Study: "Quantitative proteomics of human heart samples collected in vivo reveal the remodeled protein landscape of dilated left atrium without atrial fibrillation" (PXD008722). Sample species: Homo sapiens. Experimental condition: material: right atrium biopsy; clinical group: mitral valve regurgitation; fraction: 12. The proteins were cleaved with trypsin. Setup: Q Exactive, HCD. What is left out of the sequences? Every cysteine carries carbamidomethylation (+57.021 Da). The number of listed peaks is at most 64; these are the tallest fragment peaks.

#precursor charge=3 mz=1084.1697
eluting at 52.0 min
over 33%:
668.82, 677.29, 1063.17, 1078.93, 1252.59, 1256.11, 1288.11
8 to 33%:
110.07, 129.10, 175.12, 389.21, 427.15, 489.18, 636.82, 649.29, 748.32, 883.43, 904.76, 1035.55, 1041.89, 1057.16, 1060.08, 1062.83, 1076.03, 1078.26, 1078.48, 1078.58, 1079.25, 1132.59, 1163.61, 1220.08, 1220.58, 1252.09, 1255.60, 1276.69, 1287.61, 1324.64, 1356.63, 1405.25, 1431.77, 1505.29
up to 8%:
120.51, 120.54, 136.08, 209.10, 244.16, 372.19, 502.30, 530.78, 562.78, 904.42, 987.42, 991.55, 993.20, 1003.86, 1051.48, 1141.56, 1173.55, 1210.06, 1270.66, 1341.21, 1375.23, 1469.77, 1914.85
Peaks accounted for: 175.12 -> y1 +R | 562.78 -> y8++ | 668.82 -> y10++ +PD | 1252.09 -> y21++ | 1287.61 -> y22++ +A | 427.15 -> b4 | 677.29 -> b6 +LH | 748.32 -> b7 +A | 1914.85 -> b18 | 530.78 -> y8-CH4SO++ | 636.82 -> y10-CH4SO++ | 1255.60 -> y22-CH4SO++ | 649.29 -> a6 | 1062.83 -> parent-CH4SO+++ | 1078.48 -> parent-NH3+++ | 110.07 -> imm H | 136.08 -> imm Y | 1256.11 -> y22-CH4SO++ isotope
Candidate: (-17.03)-QEEGLHAGTMLTTFTAQDPDRYM(+15.99)QQNIR
Conf.: 0.60
Competing matches: none